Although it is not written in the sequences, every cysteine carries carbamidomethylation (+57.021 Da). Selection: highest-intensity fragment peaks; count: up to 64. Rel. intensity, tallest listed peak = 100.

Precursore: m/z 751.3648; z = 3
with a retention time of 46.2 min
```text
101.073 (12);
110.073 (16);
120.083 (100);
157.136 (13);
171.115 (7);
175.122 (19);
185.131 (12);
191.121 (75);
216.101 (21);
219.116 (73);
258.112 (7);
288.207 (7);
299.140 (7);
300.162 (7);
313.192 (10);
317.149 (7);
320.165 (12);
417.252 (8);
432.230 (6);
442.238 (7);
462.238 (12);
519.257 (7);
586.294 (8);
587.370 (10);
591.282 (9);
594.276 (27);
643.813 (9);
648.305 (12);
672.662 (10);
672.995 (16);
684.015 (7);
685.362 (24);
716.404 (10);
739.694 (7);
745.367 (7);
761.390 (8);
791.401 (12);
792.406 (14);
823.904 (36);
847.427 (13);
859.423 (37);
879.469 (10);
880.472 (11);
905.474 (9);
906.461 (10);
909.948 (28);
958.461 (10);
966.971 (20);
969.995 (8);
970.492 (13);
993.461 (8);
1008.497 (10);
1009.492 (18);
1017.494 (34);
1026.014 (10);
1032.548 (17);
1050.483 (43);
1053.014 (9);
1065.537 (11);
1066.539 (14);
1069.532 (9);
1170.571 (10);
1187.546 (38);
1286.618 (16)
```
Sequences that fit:
1) FATNTAFNVVHGSDSLESAER: 0.90
Mods: none | Chemical formula: C96H146N28O35 | Calculated mass: 2251.0505 Da | Error: +9.8 ppm | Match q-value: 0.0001 | Taxon: Brochothrix thermosphacta | Precursor neutral mass: 2251.073 Da | Order taken from the database: F7-V9, S13-D14, S15-L16, S18-E20
Ions assigned:
120.083 → imm F
191.121 → a2
219.116 → b2
1050.483 → y10
1187.546 → y11
859.423 → y16++
823.904 → y15++
1017.494 → y19++
909.948 → y17++
594.276 → y11++
216.101 → internal TN
966.971 → y18++
175.122 → y1
1286.618 → y12
110.073 → imm H
791.401 → y7
320.165 → b3
462.238 → y4
1008.497 → y19-H2O++
958.461 → y18-NH3++
643.813 → y12++
1053.014 → y20++
591.282 → y5
993.461 → y9
317.149 → internal TNT
745.367 → p-H2O+++
299.140 → internal TNT-H2O
432.230 → internal AFNV
Probable co-eluting peptide: LAQEVQGNEHISALIESEQR [z=3] - b2 185.131, b3 313.192, b4 442.238, y4 519.257, y5 648.305, y6 761.390, y9 1032.548

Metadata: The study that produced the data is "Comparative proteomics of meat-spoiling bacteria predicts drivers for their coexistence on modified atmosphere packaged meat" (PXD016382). The sample: material: bacterial cells; medium: meat simulation medium; time: exponential growth phase. Digest: trypsin. Instrument = Q Exactive HF-X; fragmentation = HCD.